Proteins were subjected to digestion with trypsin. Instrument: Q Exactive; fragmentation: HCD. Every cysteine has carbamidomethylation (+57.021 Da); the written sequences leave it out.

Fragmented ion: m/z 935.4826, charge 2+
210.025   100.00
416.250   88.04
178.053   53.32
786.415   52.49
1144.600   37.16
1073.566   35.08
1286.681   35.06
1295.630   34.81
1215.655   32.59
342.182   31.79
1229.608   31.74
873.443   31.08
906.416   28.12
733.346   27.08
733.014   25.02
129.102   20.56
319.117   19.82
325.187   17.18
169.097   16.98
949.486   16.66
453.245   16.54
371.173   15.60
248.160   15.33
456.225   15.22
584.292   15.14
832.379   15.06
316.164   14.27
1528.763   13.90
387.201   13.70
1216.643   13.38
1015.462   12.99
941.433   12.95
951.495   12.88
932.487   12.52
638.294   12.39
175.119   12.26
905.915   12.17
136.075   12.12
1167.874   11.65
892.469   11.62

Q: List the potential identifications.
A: MPINQAAASLSPCLPATK
Posterior probability: 0.99
Competing matches: -

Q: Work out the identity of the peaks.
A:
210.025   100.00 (?)
416.250   88.04 (y4)
178.053   53.32 (?)
786.415   52.49 (y7)
1144.600   37.16 (y11)
1073.566   35.08 (y10)
1286.681   35.06 (y13)
1295.630   34.81 (?)
1215.655   32.59 (y12)
342.182   31.79 (b3)
1229.608   31.74 (?)
873.443   31.08 (y8)
906.416   28.12 (?)
733.346   27.08 (?)
733.014   25.02 (?)
129.102   20.56 (y1-H2O)
319.117   19.82 (?)
325.187   17.18 (int. PIN)
169.097   16.98 (int. PA)
949.486   16.66 (?)
453.245   16.54 (int. PINQ)
371.173   15.60 (int. PCL)
248.160   15.33 (y2)
456.225   15.22 (b4)
584.292   15.14 (b5)
832.379   15.06 (?)
316.164   14.27 (?)
1528.763   13.90 (y15)
387.201   13.70 (?)
1216.643   13.38 (?)
1015.462   12.99 (?)
941.433   12.95 (?)
951.495   12.88 (?)
932.487   12.52 (?)
638.294   12.39 (b6-NH3)
175.119   12.26 (?)
905.915   12.17 (?)
136.075   12.12 (?)
1167.874   11.65 (?)
892.469   11.62 (?)

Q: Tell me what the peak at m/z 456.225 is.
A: m/z 456.225 = b4; the first 4 residues (MPIN), charge 1+.

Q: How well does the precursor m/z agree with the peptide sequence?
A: Theoretical m/z = 935.4817, thus error = +1.0 ppm.